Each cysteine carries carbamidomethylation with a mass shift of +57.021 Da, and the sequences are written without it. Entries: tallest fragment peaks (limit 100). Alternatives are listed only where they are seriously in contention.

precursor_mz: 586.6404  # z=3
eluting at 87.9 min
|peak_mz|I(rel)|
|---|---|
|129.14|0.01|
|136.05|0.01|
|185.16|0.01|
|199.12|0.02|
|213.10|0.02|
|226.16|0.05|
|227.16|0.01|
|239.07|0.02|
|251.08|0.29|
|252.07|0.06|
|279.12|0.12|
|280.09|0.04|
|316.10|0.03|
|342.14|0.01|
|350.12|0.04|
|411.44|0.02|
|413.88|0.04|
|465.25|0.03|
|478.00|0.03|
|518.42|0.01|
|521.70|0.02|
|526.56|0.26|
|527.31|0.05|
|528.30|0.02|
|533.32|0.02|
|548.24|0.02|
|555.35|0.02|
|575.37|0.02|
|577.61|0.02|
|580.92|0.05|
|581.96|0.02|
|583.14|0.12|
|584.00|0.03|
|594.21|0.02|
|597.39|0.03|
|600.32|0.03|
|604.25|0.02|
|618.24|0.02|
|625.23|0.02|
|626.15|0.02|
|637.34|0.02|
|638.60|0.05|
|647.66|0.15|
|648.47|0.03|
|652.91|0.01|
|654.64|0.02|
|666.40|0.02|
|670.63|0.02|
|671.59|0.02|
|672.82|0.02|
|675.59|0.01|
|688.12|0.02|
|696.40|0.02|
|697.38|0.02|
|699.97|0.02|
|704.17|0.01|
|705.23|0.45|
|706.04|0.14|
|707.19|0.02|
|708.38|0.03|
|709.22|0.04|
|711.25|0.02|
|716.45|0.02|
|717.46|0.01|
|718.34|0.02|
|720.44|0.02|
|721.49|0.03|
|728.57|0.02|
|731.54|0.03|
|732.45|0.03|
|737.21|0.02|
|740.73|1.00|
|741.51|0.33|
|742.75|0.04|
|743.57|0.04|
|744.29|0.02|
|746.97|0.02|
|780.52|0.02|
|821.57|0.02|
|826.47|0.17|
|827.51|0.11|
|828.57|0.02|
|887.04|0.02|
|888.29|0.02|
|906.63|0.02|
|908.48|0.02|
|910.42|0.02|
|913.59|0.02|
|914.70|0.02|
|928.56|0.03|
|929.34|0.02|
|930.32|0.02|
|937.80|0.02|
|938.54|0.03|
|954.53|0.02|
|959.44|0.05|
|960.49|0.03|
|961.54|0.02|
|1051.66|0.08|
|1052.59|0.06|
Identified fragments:
| m/z | ion |
|---|---|
| 600.32 | y5 |
| 826.47 | y7 +PE |
| 413.88 | y7++ |
| 954.53 | y8 +K |
| 478.00 | y8++ |
| 1051.66 | y9 +P |
| 526.56 | y9++ |
| 583.14 | y10++ +L |
| 647.66 | y11++ +E |
| 705.23 | y12++ +D |
| 740.73 | y13++ +A |
| 279.12 | b2 +DY |
| 350.12 | b3 +A |
| 465.25 | b4 +D |
| 251.08 | a2 |
| 827.51 | y7 isotope |
| 1052.59 | y9 isotope |
Call: DYADELPKPEQLAIR
Estimated confidence: high, 99%
PTMs: none
Monoisotopic mass: 1756.8996 Da
Precursor error: -0.1 ppm
Share of listed intensity explained: 56%
Backbone bonds with an ion: 8 of 14
Cleavage: one end was not made by the enzyme

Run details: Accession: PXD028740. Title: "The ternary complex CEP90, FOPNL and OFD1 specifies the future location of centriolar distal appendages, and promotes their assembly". The biological material was derived from Homo sapiens. Sample conditions: strain: HEK293 Flp-In T-REx; material: centrosome-nucleus complexes; extract: streptavidin pull-down (BioID). Enzyme: trypsin. For these measurements the instrument was Orbitrap Fusion and fragmentation was done by CID. Fragments were measured at unit resolution, so match them within 0.5 m/z.